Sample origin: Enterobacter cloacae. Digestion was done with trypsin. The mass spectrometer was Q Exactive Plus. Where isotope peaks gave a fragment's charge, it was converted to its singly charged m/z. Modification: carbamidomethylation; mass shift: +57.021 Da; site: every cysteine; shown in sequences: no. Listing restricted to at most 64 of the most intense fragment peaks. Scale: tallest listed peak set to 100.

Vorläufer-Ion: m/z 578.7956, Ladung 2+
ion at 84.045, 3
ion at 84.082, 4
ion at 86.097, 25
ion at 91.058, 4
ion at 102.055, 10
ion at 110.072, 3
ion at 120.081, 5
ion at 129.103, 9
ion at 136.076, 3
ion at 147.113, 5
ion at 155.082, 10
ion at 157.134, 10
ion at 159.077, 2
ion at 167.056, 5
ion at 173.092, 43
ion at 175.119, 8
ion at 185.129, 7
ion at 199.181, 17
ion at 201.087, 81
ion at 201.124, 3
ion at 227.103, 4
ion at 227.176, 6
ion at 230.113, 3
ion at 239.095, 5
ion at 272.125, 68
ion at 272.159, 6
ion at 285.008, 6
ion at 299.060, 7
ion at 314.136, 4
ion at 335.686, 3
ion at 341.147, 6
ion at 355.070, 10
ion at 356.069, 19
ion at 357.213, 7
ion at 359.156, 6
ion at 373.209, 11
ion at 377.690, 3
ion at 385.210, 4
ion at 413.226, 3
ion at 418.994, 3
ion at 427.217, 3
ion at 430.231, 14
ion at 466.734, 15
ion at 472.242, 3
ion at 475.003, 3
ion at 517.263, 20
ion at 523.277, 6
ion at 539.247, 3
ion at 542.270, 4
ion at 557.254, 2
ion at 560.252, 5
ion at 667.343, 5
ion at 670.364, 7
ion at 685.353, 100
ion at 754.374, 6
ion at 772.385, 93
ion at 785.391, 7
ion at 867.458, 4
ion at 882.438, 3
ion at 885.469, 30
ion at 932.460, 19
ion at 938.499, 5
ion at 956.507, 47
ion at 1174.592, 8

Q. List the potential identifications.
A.
#1 AEALSPASGPEK - confident, 99%

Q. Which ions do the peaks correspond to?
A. E-H2O immonium 84.045, K-NH3 immonium 84.082, L/I immonium 86.097, E immonium 102.055, y1-H2O 129.103, y1 147.113, GP internal 155.082, AL-CO internal 157.134, AS internal 159.077, a2 173.092, AL internal 185.129, b2 201.087, LS internal 201.124, PE internal 227.103, b3 272.125, ALS internal 272.159, a4 357.213, y3 373.209, y8-H2O++ 377.690, b4 385.210, y4 430.231, b5 472.242, y5 517.263, PASGPE internal 539.247, y7-H2O 667.343, y7 685.353, y8-H2O 754.374, y8 772.385, y9-H2O 867.458, y9 885.469, y10-H2O 938.499, y10 956.507

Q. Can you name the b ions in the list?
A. b2, b3, b4 and b5.

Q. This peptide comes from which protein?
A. Dimethylsulfoxide reductase subunit A (dmsA, A0A7H8UIQ9), residues 46 to 57.

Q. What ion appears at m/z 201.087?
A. The identity of the m/z 201.087 peak is b2: the first 2 residues (AE), charge 1+.